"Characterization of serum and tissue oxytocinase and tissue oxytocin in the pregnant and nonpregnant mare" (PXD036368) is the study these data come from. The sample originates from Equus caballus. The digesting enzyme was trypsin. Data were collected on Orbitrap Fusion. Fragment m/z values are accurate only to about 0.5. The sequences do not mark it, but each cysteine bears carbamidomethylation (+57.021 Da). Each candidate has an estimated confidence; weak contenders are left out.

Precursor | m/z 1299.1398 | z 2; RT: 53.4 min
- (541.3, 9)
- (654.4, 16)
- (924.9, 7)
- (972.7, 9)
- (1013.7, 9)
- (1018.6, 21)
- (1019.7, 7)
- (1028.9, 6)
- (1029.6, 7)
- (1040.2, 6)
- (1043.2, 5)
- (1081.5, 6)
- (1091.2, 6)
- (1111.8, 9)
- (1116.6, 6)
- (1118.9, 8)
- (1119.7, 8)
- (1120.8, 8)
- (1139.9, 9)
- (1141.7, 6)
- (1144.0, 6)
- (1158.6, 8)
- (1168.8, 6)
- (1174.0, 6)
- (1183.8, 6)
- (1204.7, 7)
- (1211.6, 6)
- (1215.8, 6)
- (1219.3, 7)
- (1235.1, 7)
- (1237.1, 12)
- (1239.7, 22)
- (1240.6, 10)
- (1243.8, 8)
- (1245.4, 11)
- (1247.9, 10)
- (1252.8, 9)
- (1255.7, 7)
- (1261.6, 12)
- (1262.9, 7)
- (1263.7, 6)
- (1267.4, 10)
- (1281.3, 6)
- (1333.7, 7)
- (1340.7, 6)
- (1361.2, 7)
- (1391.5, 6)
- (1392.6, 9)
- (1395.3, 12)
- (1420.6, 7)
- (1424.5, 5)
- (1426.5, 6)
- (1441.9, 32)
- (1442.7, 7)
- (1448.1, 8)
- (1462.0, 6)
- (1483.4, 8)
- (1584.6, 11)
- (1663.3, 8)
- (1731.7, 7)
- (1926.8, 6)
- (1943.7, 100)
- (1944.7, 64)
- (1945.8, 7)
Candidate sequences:
1. LDQIAIPDFGTGAM(ox)ENWGLITYR (90%)
Modifications: oxidation on M14 | Chemical formula: C117H177N29O36S | Calculated monoisotopic mass: 2596.2632 Da | Intensity explained: 35% | Bond coverage: 5 of 22 | Protein match: Aminopeptidase (ENPEP, F6XRR6) | Position in protein: 337-359 | Order taken from the database: L1-A5, P7-D8, G10-T11, G12-R23
Peak identities: 541.3 b5, 654.4 b6, 972.7 y17²⁺, 1013.7 b9, 1211.6 b12-NH3, 1426.5 y12, 1584.6 y14, 1731.7 y15, 1926.8 y17-NH3, 1943.7 y17, 1944.7 y17 isotope